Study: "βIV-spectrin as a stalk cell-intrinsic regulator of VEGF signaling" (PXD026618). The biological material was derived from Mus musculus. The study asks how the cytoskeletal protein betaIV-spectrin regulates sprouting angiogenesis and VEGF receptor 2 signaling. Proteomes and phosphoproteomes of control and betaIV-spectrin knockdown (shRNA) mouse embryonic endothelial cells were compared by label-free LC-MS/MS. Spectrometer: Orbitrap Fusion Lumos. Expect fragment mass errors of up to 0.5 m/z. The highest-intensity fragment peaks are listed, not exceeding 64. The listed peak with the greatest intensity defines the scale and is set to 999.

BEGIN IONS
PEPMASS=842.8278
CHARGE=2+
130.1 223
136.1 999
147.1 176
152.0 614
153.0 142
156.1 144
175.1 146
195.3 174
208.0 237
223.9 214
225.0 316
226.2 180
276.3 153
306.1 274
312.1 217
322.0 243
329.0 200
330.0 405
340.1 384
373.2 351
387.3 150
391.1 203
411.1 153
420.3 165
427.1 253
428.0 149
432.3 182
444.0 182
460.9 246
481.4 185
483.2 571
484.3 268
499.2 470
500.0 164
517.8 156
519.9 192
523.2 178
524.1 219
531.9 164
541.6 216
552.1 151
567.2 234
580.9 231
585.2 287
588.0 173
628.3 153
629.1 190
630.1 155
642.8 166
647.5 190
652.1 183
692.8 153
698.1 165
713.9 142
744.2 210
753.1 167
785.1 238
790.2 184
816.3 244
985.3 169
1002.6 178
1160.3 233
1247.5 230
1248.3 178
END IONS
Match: SDHSGTWTSEGS(ph)PEK 0.90 or SDHSGTWTS(ph)EGSPEK 0.05
Modifications: phosphorylation on S12; Formula: C66H98N19O31P; Precursor error: -0.2 ppm; Observed mass: 1683.641 Da
Annotated peaks, assuming the first: 147.1 = y1+; 276.3 = y2+; 373.2 = y3+; 340.1 = b3+; 427.1 = b4+; 585.2 = b6+; 130.1 = y1-NH3+; 523.2 = y4-NH3+; 499.2 = y5-H3PO4+; 628.3 = y6-H3PO4+; 816.3 = y8-H3PO4+; 580.9 = y11-H3PO4++; 1247.5 = y12-H3PO4+; 692.8 = y13-H3PO4++; 567.2 = b6-H2O+; 175.1 = a2+; 312.1 = a3+; 1248.3 = y12-H3PO4+ M+1